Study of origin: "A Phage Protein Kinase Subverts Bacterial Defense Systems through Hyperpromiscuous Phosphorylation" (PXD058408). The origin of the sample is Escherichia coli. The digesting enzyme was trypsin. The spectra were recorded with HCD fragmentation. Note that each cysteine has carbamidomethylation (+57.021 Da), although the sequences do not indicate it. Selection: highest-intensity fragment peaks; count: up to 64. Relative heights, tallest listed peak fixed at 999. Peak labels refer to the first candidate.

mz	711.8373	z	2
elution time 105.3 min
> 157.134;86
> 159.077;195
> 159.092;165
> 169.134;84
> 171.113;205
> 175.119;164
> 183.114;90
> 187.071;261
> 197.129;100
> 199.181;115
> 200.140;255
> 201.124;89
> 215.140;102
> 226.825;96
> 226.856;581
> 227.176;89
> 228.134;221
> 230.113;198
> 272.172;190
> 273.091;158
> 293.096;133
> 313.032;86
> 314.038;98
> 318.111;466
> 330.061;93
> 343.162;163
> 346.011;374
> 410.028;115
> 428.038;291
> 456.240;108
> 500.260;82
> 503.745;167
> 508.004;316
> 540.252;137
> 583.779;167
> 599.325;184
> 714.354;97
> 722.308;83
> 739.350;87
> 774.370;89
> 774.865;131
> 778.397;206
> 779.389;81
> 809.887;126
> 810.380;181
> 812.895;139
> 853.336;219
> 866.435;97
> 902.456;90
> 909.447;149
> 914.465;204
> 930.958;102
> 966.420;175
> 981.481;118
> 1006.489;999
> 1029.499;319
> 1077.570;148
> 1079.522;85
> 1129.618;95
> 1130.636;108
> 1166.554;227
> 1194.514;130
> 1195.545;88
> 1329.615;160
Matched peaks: 778.397 y7+; 909.447 y8+; 1006.489 y9+; 503.745 y9++; 187.071 b2+; 318.111 b3+; 159.077 a2+; 228.134 int(GGL)
Proposed peptide: DAMVPMGGLLCMK (probable, 90%)
Mods: only the fixed ones
Mass error: +4.3 ppm
Bond coverage: 5 of 12
From protein: Tryptophanase (tnaA, Q8XB34)
Taxon: Escherichia coli
Observed mass: 1421.660 Da